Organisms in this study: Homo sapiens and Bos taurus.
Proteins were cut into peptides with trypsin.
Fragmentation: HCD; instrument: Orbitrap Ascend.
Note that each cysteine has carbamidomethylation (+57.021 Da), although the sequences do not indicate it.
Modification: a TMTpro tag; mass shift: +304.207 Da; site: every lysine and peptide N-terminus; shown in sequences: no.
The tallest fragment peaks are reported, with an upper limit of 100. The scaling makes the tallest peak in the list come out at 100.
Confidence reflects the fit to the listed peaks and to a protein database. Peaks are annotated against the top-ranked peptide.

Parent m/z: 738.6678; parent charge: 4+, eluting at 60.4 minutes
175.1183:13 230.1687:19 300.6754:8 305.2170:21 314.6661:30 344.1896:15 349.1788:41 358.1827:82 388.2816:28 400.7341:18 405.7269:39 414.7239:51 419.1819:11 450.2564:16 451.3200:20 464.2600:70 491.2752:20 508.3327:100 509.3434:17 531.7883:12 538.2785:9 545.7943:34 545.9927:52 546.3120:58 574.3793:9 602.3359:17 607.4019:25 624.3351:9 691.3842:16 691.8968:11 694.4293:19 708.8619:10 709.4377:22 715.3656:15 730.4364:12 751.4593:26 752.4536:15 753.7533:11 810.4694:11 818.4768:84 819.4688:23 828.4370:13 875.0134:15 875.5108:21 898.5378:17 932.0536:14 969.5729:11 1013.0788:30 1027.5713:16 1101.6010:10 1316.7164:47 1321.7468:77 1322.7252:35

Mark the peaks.
314.67	b3++
349.18	b4-H2O++
358.18	b4++
405.73	b5-H2O++
414.72	b5++
451.32	y1
464.26	b6++
491.28	b2
508.33	y2
545.79	b7++
545.99	b9+++
602.34	b8++
607.40	y3
694.43	y4
715.37	b4
751.46	y5
818.48	b9++
828.44	b5
875.01	y11++
875.51	y11++ M+1
898.54	y6
969.57	y7
1013.08	y13++
1027.57	b13++
1316.72	y10

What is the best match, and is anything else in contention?
* GEHSIVYLKPSYAFGSVGK | near certain

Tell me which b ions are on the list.
b2, b3, b4, b5, b6, b7, b8, b9 and b13.

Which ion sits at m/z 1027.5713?
That peak, m/z 1027.5713, is b13++: the first 13 residues (GEHSIVYLKPSYA), charge 2+.

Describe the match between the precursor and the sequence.
We calculate m/z 738.6757, so the error is -10.7 ppm.